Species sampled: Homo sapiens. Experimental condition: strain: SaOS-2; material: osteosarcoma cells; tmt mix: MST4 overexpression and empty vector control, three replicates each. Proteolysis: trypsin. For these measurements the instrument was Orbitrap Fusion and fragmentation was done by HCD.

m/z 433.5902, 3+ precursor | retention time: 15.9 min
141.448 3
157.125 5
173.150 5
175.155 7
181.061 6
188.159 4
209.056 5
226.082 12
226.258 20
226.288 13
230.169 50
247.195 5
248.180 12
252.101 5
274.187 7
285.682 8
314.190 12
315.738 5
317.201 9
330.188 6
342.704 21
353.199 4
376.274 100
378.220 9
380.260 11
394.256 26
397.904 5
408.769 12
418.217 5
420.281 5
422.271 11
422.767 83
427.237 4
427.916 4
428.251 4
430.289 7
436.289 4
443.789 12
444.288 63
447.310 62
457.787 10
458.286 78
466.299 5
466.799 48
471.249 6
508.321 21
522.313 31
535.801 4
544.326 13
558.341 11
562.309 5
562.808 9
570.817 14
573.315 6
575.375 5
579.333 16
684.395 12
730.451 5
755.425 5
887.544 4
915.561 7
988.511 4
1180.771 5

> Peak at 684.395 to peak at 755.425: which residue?
The gap comes to 71.030. The residue that fits is alanine (A), residue mass 71.037.

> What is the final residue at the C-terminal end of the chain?
K (lysine).

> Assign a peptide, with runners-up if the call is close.
[TMT6plex]-SINAGGH[Carbamidomethyl]K[TMT6plex] - probable

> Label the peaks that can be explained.
376.274	y1
285.682	y2 2+
314.190	y3 2+
684.395	y4
342.704	y4 2+
755.425	y5
378.220	y5 2+
317.201	b1
430.289	b2
544.326	b3
427.916	parent-NH3 3+
230.169	cleaved tag
428.251	parent-NH3 3+ 13C

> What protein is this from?
Non-selective voltage-gated ion channel VDAC2 (VDAC2, P45880), residues 278 to 285.

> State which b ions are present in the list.
b1, b2 and b3.

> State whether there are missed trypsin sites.
Zero missed sites.